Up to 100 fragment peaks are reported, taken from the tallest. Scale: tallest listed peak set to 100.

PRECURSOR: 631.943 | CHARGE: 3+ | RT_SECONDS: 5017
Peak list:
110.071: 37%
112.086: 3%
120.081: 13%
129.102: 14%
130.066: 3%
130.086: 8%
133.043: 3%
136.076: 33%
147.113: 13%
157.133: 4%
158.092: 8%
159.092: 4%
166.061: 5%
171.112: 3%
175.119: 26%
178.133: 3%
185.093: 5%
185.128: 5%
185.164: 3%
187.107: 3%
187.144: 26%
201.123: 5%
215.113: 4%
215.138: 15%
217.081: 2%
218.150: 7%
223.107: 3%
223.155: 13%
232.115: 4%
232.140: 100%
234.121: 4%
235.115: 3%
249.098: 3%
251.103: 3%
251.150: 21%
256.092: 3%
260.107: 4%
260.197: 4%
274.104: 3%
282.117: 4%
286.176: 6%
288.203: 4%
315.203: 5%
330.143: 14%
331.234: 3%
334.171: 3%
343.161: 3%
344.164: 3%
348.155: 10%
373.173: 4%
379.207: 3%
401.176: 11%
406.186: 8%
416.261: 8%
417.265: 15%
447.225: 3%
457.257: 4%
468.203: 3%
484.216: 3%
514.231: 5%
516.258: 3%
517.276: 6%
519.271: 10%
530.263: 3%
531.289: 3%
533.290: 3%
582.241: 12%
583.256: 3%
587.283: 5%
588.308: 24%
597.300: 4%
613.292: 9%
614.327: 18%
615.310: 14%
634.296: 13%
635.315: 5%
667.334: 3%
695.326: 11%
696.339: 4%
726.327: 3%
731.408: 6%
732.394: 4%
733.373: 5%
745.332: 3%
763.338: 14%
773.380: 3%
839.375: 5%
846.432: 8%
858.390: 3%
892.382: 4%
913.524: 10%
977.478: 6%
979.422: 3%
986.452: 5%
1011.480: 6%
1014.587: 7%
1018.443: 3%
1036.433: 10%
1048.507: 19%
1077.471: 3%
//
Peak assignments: 175.119 y1 | 406.186 y3 | 519.271 y4 | 634.296 y5 | 763.338 y6 | 892.382 y7 | 979.422 y8 | 1036.433 y9 | 282.117 b3 | 468.203 b4 | 582.241 b5 | 695.326 b6 | 858.390 b7 | 158.092 y1-NH3 | 745.332 y6-H2O | 373.173 y6-H2O++ | 667.334 a6 | 256.092 int(GSE-H2O) | 274.104 int(GSE) | 110.071 imm. H | 112.086 imm. R-NH3 | 133.043 imm. C(cam) | 136.076 imm. Y | 159.092 imm. W
Possible sequences:
1) SGHWNIYGSEEDLC[Carbamidomethyl]AR | 99%
Mods: carbamidomethylation on C14; Elemental formula: C80H116N24O28S; Calculated monoisotopic mass: 1892.8112 Da; Bond coverage: 12 of 15; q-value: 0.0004; From protein: C-type mannose receptor 2 (Mrc2, Q64449); Residues: 154-169; Precursor neutral mass: 1892.807 Da

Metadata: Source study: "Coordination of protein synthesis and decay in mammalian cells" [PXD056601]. In terms of species, the sample is from Mus musculus. Proteolytic enzyme: trypsin. MS2 spectra: HCD, acquired on Orbitrap Exploris 480.